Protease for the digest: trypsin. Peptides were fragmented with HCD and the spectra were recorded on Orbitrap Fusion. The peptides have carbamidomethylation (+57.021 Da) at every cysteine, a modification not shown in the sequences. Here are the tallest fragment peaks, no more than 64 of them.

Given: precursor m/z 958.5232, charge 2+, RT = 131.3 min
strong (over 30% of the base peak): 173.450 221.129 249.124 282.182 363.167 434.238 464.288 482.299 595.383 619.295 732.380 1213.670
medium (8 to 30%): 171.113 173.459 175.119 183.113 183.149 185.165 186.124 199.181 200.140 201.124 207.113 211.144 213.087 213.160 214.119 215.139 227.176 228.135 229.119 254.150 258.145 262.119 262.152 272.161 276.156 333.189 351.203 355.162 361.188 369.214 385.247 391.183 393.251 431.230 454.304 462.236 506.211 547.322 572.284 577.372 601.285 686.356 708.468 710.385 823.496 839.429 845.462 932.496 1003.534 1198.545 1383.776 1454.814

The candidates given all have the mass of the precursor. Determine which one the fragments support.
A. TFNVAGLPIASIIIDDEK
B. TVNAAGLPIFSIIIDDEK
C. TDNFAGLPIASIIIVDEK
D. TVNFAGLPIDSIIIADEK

A, sequence TFNVAGLPIASIIIDDEK. In terms of matched b and y ions, the counts are 14 for A, 8 for B, 2 for C and 8 for D.

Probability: 99%
Identified fragments:
- int VA, 171.113
- int SI-H2O, 183.113
- int LP-CO, 183.149
- int NV-CO, 186.124
- int II-CO, 199.181
- int SI, 201.124
- int LP, 211.144
- int NV, 214.119
- a2, 221.129
- int II, 227.176
- int VAG, 228.135
- int ID, 229.119
- b2, 249.124
- int IAS-H2O, 254.150
- y2-H2O, 258.145
- int FN, 262.119
- int IAS, 272.161
- y2, 276.156
- int PIA, 282.182
- int FNV, 361.188
- b3, 363.167
- int PIAS, 369.214
- int IASI, 385.247
- y3, 391.183
- a4, 434.238
- b4, 462.236
- int PIASI, 482.299
- y4, 506.211
- b6-H2O, 572.284
- int PIASII, 595.383
- y5-H2O, 601.285
- y5, 619.295
- b7-NH3, 686.356
- y6, 732.380
- y7, 845.462
- y8, 932.496
- y9, 1003.534
- y11, 1213.670
- y13, 1383.776
- y14, 1454.814